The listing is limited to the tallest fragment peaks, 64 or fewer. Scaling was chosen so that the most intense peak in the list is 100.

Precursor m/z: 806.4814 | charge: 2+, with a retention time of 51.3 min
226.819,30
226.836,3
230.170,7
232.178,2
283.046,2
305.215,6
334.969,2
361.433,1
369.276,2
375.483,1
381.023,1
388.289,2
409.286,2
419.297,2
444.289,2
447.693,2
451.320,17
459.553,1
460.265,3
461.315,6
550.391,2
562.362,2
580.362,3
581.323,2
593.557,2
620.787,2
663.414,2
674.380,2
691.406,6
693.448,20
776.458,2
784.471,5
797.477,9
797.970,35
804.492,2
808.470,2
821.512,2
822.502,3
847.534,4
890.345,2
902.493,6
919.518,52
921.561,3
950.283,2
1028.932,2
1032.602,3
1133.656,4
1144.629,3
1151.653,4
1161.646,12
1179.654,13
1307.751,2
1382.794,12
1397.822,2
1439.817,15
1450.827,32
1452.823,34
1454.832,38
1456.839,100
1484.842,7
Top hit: (+304.21)-RTELDIEK(+304.21)
Probability correct: 99%
Calculated monoisotopic mass: 1610.9489 Da
Intensity explained: 37%
Fragment annotation: {"305.215": "whole tag", "451.320": "y1+", "460.265": "b5++", "461.315": "b1+", "562.362": "b2+", "580.362": "y2+", "581.323": "b7++", "663.414": "a3+", "674.380": "b3-NH3+", "691.406": "b3+", "693.448": "y3+", "797.477": "precursor-H2O++", "797.970": "precursor-NH3++", "804.492": "b4+", "808.470": "y4+", "902.493": "b5-NH3+", "919.518": "b5+", "921.561": "y5+", "1032.602": "b6+", "1133.656": "a7+", "1144.629": "b7-NH3+", "1151.653": "y7+", "1161.646": "b7+"}

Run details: Peptides were produced with trypsin as the protease. MS instrument: Orbitrap Fusion Lumos.